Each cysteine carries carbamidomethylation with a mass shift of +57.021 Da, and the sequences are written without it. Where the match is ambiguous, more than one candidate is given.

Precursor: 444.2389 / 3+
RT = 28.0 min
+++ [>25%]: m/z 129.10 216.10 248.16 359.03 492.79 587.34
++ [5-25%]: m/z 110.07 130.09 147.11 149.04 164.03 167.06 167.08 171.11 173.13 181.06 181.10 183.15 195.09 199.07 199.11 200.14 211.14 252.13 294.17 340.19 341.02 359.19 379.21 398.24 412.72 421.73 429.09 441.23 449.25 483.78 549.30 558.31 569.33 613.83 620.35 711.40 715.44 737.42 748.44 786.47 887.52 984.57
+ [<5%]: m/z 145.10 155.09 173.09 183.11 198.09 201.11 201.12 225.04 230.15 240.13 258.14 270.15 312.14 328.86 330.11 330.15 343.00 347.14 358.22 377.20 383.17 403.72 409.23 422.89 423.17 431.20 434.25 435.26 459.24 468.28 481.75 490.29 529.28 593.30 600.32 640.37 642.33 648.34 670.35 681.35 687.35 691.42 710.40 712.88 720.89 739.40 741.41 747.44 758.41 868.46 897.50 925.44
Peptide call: SQMPTAKPLETK, probability 99%
Modified residues: none; Molecular formula: C57H99N15O19S; Calculated monoisotopic mass: 1329.6962 Da; Share of listed intensity explained: 58%; Organism: Homo sapiens; Residues whose order the peaks leave open: S1-Q2
Labelled peaks:
y1	147.11
y2	248.16
y3	377.20
y4	490.29
y5	587.34
y5^2	294.17
y6	715.44
y6^2	358.22
y7	786.47
y8	887.52
y9	984.57
y9^2	492.79
y9^3	328.86
y10^2	558.31
b2	216.10
b3	347.14
y1-H2O	129.10
y1-NH3	130.09
y2-H2O	230.15
y3-H2O	359.19
y5-H2O	569.33
y8-H2O^2	435.26
y9-H2O^2	483.78
y10-H2O^2	549.30
y11-NH3^2	613.83
b2-H2O	198.09
b2-NH3	199.07
b3-NH3	330.11
TA-CO internal	145.10
PT-CO internal	171.11
TA internal	173.09
PT-H2O internal	181.10
PL-CO internal	183.15
PT internal	199.11
AK internal	200.14
PL internal	211.14
PTA-H2O internal	252.13
PTA internal	270.15
MPT-H2O internal	312.14
MPT internal	330.15
PLE internal	340.19
PTAK internal	398.24
PLET internal	441.23
KPLE internal	468.28

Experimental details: Derived from Homo sapiens. Protein cleavage by trypsin. Precursors were fragmented using HCD.